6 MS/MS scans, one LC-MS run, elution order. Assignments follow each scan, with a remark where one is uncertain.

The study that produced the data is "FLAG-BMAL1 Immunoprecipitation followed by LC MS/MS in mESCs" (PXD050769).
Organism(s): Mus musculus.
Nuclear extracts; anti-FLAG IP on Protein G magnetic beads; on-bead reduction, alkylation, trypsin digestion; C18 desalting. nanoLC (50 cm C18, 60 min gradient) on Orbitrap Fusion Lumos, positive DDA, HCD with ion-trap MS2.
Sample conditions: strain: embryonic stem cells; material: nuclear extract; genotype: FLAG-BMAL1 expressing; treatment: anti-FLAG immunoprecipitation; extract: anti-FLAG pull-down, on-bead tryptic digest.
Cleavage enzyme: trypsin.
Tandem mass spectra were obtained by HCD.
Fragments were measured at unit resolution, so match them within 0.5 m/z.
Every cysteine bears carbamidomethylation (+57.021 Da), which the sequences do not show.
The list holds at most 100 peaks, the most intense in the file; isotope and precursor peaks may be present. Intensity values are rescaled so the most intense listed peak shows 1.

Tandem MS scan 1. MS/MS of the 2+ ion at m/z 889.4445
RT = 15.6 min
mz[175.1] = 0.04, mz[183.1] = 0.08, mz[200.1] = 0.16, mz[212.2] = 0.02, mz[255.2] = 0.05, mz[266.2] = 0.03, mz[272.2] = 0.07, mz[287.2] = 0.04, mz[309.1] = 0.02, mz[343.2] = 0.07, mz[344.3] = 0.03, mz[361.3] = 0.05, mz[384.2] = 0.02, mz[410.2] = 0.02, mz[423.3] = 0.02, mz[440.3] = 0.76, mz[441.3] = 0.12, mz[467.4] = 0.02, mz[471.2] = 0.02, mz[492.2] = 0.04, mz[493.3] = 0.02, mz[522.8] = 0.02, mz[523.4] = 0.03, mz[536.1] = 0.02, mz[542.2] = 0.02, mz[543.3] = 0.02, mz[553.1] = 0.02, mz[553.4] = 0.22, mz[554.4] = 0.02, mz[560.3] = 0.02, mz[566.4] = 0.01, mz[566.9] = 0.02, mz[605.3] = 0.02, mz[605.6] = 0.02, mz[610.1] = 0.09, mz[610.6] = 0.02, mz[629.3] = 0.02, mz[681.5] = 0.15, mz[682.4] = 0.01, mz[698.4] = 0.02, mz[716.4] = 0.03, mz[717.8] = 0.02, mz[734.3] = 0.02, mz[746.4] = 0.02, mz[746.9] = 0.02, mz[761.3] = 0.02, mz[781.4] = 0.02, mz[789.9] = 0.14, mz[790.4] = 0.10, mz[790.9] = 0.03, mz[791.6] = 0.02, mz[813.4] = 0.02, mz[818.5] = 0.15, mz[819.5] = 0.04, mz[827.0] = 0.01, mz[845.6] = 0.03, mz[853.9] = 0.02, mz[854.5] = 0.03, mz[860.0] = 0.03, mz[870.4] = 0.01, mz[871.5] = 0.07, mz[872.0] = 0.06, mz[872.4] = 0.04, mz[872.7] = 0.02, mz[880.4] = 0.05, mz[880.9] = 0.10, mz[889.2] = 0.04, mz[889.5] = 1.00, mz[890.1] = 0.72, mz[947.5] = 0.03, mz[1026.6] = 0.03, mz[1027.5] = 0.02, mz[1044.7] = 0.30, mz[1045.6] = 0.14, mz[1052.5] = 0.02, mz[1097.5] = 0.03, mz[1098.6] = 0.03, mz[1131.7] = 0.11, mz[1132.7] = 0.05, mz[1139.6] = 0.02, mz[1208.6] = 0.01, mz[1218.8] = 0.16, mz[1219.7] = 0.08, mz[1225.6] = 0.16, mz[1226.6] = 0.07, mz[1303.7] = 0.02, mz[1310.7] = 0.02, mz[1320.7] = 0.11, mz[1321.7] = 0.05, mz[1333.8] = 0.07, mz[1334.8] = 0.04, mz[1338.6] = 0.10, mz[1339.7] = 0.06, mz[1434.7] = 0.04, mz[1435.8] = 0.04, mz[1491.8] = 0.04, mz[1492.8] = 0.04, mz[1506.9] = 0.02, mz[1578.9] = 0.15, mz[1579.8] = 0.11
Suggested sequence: AQSGTDSSPEHKIPAPR - secure
Modified residues: none | Mass error: -0.6 ppm | Protein's organism: Mus musculus | Order not shown by the fragments: A1-Q2
Matched peaks: 175.1 y1, 183.1 b2-NH3, 200.1 b2, 255.2 y2-NH3, 272.2 y2, 287.2 b3, 343.2 y3, 423.3 y4-NH3, 440.3 y4, 441.3 y4+i, 522.8 y9^2, 553.4 y5, 554.4 y5+i, 560.3 b6, 610.1 y11^2, 629.3 b7-H2O, 681.5 y6, 682.4 y6+i, 716.4 b8-H2O, 734.3 b8, 746.4 y14^2, 789.9 y15^2, 813.4 b9-H2O, 818.5 y7, 819.5 y7+i, 947.5 y8, 1026.6 y9-H2O, 1027.5 y9-H2O+i, 1044.7 y9, 1045.6 y9+i, 1097.5 b11, 1098.6 b11+i, 1131.7 y10, 1132.7 y10+i, 1208.6 b12-NH3, 1218.8 y11, 1219.7 y11+i, 1225.6 b12, 1226.6 b12+i, 1310.7 a13, 1320.7 b13-H2O, 1333.8 y12, 1334.8 y12+i, 1338.6 b13, 1339.7 b13+i, 1434.7 y13, 1435.8 b14, 1491.8 y14, 1492.8 y14+i, 1506.9 b15, 1578.9 y15, 1579.8 y15+i

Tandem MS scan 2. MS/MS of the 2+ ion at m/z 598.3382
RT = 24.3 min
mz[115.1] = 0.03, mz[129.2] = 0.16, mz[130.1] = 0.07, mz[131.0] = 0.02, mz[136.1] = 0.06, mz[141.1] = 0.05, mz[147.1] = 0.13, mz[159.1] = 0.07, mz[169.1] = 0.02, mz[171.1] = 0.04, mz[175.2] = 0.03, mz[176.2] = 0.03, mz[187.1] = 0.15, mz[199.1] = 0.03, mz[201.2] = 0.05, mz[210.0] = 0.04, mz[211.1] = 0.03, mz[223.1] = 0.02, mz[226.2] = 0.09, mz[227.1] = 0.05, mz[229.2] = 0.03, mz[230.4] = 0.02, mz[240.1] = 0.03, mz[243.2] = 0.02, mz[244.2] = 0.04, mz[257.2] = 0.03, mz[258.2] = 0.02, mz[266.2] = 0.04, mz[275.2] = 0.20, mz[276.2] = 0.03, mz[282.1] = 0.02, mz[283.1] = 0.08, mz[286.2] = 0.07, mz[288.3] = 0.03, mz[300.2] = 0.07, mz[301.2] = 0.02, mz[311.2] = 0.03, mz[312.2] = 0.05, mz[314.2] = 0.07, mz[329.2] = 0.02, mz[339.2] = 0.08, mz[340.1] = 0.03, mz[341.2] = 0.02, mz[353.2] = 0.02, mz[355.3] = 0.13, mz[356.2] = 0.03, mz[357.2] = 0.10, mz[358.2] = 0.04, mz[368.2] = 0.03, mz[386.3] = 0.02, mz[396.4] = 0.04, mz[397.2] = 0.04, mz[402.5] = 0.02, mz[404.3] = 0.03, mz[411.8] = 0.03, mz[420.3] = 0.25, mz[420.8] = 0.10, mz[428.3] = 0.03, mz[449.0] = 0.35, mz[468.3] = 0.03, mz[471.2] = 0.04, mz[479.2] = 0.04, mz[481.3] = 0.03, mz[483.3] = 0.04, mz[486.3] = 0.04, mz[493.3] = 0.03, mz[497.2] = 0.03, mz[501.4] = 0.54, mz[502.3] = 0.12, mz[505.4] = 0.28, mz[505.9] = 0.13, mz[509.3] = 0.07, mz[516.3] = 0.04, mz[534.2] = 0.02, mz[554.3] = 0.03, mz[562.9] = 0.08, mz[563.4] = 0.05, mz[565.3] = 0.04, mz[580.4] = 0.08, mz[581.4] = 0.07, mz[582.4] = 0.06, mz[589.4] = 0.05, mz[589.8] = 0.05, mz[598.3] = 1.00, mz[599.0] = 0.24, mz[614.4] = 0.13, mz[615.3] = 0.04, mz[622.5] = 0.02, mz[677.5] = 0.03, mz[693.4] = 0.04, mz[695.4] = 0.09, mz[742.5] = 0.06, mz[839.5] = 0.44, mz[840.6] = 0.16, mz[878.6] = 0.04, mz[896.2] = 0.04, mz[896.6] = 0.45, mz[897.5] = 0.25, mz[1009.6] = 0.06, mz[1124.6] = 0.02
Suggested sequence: ADLGPQLPEKK - secure
Modified residues: none | Mass error: +0.8 ppm | Protein's organism: Mus musculus | Order not shown by the fragments: none
Matched peaks: 129.2 y1-H2O, 147.1 y1, 159.1 a2, 169.1 b2-H2O, 187.1 b2, 257.2 y2-H2O, 275.2 y2, 282.1 b3-H2O, 283.1 b3-NH3, 300.2 b3, 329.2 a4, 339.2 b4-H2O, 357.2 b4, 386.3 y3-H2O, 404.3 y3, 420.3 y7^2, 449.0 y8^2, 483.3 y4-H2O, 501.4 y4, 502.3 y4+i, 505.4 y9^2, 562.9 y10^2, 565.3 b6-NH3, 589.4 p-H2O^2, 614.4 y5, 615.3 y5+i, 677.5 b7-H2O, 695.4 b7, 742.5 y6, 839.5 y7, 840.6 y7+i, 878.6 y8-H2O, 896.6 y8, 897.5 y8+i, 1009.6 y9, 1124.6 y10

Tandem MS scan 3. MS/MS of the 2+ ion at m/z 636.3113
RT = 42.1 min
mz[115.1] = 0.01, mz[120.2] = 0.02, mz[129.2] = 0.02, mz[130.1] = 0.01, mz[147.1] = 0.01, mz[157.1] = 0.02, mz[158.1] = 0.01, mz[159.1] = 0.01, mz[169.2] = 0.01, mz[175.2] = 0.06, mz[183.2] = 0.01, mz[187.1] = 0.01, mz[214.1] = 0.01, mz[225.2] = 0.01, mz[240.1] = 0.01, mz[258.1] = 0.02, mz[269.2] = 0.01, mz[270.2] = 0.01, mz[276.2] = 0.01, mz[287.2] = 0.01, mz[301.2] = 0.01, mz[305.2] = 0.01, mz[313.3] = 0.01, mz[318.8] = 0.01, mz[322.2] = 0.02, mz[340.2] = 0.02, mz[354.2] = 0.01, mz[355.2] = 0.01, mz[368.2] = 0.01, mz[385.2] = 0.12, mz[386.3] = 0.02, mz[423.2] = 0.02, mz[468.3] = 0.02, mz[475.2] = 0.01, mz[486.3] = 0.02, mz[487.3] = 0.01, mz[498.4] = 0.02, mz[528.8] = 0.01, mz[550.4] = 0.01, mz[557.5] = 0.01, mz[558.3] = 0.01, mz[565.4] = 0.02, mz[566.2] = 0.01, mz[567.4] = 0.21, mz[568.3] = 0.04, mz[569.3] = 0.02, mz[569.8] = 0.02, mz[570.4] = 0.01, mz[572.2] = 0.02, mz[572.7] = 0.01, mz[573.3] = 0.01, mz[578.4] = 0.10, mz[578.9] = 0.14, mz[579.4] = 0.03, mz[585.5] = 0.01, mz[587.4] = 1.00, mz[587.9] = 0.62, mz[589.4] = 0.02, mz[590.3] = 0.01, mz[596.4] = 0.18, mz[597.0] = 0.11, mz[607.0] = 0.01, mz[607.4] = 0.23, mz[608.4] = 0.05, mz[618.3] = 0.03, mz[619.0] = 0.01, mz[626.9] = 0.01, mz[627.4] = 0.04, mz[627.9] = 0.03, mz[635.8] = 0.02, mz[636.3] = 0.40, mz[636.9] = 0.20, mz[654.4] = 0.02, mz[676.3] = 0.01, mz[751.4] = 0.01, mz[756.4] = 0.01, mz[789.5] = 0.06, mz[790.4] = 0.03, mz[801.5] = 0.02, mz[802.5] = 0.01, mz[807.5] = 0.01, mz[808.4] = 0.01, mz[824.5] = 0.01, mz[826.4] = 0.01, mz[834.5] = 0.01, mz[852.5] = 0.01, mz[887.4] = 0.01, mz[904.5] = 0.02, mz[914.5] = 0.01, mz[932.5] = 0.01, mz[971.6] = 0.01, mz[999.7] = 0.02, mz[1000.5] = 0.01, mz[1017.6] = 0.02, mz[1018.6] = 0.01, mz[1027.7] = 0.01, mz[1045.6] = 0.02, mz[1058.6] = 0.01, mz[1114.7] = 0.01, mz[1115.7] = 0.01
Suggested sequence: none found

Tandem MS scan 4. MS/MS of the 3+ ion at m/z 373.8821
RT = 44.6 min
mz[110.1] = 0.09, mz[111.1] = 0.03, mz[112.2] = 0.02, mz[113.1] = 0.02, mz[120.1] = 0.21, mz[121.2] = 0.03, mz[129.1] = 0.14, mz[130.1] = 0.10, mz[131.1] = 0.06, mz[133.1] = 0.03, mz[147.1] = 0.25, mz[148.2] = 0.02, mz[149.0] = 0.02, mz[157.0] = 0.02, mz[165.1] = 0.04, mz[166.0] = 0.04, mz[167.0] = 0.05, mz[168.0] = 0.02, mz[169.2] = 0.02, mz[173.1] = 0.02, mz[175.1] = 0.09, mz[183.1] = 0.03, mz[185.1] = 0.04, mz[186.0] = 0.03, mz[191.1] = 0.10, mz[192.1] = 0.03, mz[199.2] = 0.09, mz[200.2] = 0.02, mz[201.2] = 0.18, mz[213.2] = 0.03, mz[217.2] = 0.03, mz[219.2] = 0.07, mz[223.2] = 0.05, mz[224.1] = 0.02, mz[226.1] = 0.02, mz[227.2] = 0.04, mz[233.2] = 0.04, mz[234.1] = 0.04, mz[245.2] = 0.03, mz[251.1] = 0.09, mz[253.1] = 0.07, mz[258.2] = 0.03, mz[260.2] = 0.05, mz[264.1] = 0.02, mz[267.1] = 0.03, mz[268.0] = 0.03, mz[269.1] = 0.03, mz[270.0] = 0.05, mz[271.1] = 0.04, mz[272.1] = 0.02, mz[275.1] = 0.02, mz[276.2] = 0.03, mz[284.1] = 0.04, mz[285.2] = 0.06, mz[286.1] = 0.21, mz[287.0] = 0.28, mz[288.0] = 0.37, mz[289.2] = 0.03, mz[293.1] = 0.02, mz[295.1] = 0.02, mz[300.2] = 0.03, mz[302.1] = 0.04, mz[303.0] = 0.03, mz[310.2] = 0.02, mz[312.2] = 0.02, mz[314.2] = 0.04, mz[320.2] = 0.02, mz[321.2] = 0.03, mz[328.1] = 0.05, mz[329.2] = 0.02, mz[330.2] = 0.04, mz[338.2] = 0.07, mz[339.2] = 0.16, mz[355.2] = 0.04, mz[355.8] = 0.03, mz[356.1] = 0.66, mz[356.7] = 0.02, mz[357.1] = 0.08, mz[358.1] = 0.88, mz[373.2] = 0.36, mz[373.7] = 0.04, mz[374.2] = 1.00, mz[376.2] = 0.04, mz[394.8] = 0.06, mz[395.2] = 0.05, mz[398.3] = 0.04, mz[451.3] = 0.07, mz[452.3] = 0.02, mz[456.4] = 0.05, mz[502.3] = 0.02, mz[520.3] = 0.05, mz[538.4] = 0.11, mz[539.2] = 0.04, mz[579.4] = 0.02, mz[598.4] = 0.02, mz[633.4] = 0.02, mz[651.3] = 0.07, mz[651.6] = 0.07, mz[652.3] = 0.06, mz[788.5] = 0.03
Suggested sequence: AFLHLSYLR - probable
Modified residues: none | Mass error: +0.7 ppm | Protein's organism: Mus musculus | Order not shown by the fragments: A1-F2, H4-L5, S6-L8
Matched peaks: 110.1 H immonium, 120.1 F immonium, 175.1 y1, 191.1 a2, 201.2 b2-H2O, 219.2 b2, 538.4 y4, 539.2 y4+i, 788.5 y6

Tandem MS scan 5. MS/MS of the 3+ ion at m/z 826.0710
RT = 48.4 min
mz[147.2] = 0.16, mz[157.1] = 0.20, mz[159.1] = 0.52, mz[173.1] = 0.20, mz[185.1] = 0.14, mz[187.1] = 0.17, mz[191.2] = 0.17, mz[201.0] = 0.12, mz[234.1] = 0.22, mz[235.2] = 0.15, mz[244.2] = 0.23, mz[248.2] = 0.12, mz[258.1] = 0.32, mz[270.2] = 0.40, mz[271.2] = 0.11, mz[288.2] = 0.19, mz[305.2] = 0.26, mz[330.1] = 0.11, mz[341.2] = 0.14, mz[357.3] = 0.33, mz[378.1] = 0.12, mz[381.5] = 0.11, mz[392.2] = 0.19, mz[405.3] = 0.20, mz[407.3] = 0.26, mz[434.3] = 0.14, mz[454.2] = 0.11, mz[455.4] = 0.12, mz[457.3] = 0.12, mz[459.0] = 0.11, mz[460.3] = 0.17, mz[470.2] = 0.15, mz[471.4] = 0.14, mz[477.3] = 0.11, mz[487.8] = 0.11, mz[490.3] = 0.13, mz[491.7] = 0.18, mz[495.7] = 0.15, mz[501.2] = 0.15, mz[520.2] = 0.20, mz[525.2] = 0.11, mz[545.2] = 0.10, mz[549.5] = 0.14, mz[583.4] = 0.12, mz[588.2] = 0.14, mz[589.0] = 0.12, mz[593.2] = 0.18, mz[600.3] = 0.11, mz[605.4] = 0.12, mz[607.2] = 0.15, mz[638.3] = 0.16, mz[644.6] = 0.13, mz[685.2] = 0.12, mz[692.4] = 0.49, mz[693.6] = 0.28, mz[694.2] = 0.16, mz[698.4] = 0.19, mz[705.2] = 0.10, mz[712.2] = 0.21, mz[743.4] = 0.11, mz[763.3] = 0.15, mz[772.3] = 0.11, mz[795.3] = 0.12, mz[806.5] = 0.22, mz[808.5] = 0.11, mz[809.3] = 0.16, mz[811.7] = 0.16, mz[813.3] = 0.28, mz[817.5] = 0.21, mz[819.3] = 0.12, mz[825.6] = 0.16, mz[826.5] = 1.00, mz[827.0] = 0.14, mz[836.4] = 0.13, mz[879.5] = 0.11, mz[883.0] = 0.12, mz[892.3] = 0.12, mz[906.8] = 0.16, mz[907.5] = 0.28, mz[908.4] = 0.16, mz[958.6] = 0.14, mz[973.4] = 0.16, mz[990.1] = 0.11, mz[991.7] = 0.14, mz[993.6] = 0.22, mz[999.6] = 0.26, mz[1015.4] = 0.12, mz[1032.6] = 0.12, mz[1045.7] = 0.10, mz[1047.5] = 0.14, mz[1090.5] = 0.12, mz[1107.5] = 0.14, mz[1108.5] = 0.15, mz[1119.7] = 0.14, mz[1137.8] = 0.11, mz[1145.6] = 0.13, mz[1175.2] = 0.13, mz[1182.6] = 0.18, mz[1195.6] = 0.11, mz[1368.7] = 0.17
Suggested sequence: (-17.03)-QPTNAAKKPAVESVGMTSSNSSSSK - uncertain
Matched peaks: 147.2 y1, 234.1 y2, 305.2 y6^2, 392.2 y8^2, 460.3 b9^2, 892.3 y18^2, 991.7 y20^2 or b20^2, 1015.4 y10

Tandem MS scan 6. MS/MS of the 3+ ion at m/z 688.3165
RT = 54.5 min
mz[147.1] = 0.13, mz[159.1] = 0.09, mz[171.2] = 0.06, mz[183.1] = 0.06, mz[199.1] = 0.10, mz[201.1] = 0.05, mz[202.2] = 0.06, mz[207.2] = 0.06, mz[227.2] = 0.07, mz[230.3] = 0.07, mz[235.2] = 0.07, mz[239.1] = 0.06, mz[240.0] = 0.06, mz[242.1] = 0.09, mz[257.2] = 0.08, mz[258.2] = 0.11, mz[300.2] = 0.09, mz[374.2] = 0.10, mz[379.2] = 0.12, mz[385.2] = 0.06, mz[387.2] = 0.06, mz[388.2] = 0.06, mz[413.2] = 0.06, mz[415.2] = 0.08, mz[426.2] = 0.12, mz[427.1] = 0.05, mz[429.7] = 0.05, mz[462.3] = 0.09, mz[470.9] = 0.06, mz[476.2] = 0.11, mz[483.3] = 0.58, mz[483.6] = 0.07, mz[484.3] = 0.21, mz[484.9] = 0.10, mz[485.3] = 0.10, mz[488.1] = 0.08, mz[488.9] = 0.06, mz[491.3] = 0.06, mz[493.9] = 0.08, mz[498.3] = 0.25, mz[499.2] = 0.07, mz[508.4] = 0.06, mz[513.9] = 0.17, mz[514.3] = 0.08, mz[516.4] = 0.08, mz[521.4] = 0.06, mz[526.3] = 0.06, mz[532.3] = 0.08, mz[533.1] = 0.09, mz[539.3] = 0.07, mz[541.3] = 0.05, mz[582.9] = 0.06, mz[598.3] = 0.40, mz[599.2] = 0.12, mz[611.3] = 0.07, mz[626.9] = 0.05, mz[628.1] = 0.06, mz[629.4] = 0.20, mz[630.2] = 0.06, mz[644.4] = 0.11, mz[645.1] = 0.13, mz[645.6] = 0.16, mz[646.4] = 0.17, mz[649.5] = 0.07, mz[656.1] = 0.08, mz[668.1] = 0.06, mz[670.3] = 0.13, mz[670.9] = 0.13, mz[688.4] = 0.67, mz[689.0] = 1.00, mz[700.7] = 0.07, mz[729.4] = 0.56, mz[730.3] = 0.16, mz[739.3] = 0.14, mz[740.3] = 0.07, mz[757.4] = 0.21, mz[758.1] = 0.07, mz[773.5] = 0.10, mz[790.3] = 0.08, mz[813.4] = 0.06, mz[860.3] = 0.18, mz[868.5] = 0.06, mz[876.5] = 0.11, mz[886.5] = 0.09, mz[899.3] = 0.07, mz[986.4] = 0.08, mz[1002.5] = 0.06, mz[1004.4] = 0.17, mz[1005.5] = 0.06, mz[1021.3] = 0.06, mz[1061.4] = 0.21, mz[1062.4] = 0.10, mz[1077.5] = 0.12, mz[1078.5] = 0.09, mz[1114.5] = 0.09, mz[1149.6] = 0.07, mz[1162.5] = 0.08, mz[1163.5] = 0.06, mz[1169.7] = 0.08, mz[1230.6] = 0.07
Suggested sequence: TPM(+15.99)SVLQQTGGSMMDGPGPR - probable; TPMSVLQQTGGSM(+15.99)MDGPGPR - outside chance
Modified residues: oxidation on M3 | Mass error: -0.2 ppm | Protein's organism: Mus musculus | Order not shown by the fragments: T1-P2, M3-V5, L6-Q7, G11-S12, P17-R20
Matched peaks under the best match: 199.1 b2, 426.2 y4, 483.3 y5, 532.3 b5, 598.3 y6, 599.2 y6+i, 729.4 y7, 730.3 y7+i, 757.4 y15-H2O^2, 773.5 b7, 860.3 y8, 1002.5 b9, 1004.4 y10, 1005.5 y10+i, 1061.4 y11, 1062.4 y11+i, 1162.5 y12, 1163.5 y12+i